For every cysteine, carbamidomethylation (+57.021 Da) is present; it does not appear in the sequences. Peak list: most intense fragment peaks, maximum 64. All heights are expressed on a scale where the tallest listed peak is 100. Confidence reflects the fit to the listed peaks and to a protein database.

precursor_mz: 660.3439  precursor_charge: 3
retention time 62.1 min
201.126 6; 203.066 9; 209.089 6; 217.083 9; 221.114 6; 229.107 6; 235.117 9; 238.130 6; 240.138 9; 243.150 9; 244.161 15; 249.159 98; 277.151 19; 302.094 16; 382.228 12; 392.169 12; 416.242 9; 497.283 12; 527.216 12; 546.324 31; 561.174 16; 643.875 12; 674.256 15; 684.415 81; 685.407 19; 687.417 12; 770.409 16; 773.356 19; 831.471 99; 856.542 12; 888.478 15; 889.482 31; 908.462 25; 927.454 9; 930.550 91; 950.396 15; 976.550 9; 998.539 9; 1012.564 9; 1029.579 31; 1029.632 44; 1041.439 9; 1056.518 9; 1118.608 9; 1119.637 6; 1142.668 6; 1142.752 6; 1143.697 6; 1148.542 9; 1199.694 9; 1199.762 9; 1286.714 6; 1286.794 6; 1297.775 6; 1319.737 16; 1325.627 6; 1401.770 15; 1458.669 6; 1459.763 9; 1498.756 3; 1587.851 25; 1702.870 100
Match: YLDGEDSGIVVFGINRPK (good)
PTMs: none | Precursor mass error: -3.1 ppm | Matched intensity: 59% | Cleavages seen: 10 of 17 | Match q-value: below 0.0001 | Observed mass: 1978.010 Da | Residues whose order the peaks leave open: Y1-L2, G4-E5, G8-I9, G13-R16, P17-K18
Ions assigned: 203.07 is int(DS); 244.16 is y2; 249.16 is a2; 277.15 is b2; 302.09 is int(DGE); 416.24 is y7(2+); 497.28 is y4-NH3; 643.88 is y12(2+); 684.42 is y6; 831.47 is y7; 908.46 is b17-NH3(2+); 930.55 is y8; 950.40 is b9; 1029.63 is y9; 1148.54 is b11; 1199.69 is y11; 1401.77 is y13; 1587.85 is y15; 1702.87 is y16

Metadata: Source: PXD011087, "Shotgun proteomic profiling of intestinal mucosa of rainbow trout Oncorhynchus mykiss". Derived from Oncorhynchus mykiss. The sample: material: posterior intestinal mucosa; treatment: Yersinia ruckeri biotype 2 (A7959-11) bath exposure; time: 3 days post exposure; extract: FASP tryptic digest. The digest was prepared with trypsin. The spectra were recorded on TripleTOF 5600.